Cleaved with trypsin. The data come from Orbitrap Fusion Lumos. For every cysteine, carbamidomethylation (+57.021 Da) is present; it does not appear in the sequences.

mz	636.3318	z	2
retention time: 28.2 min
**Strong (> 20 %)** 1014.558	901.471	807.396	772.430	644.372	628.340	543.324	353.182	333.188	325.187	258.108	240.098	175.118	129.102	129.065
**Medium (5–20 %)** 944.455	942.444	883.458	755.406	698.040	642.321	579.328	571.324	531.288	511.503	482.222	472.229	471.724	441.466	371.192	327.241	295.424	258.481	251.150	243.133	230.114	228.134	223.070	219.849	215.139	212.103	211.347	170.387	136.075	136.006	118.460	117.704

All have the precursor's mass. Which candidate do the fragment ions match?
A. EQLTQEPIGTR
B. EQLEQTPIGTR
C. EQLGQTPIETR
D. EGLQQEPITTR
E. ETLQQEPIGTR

EQLEQTPIGTR, labeled B. Number of matched b and y ions: 7 for A, 9 for B, 5 for C, 1 for D and 3 for E.

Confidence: firm
Assigned peaks: 175.118 y1 | 215.139 LE-CO internal | 230.114 a2 | 240.098 b2-H2O | 243.133 LE internal | 258.108 b2 | 333.188 y3 | 353.182 b3-H2O | 371.192 b3 | 482.222 b4-H2O | 543.324 y5 | 644.372 y6 | 755.406 y7-NH3 | 772.430 y7 | 883.458 y8-H2O | 901.471 y8 | 1014.558 y9